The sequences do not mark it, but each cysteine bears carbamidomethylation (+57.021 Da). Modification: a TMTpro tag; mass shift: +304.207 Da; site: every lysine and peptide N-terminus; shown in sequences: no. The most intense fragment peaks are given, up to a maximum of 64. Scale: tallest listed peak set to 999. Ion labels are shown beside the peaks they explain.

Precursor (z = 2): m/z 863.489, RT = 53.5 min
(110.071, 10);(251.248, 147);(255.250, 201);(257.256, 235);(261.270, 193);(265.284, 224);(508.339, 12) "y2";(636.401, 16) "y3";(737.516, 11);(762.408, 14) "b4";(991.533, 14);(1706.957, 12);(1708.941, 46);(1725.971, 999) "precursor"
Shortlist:
#1 SQNQGSLAQGK	fairly high, 90%
Mods: only the fixed ones
Molecular formula: C60[13C]14H126N18[15N]4O24
Calculated monoisotopic mass: 1724.9666 Da
Bonds covered: 3 of 10
Order not fixed by the main ion series: S1-Q4, G5-A8, G10-K11

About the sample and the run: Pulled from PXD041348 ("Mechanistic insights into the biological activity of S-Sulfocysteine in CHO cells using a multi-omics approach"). The sample derives from Cricetulus griseus. Sample details: run type: fraction series; strain: CHO-K1 GS; material: cells; extract: tryptic peptides, high pH reversed-phase fraction; fraction: fraction 3. For digestion, trypsin was used. The instrument in this experiment was timsTOF Pro.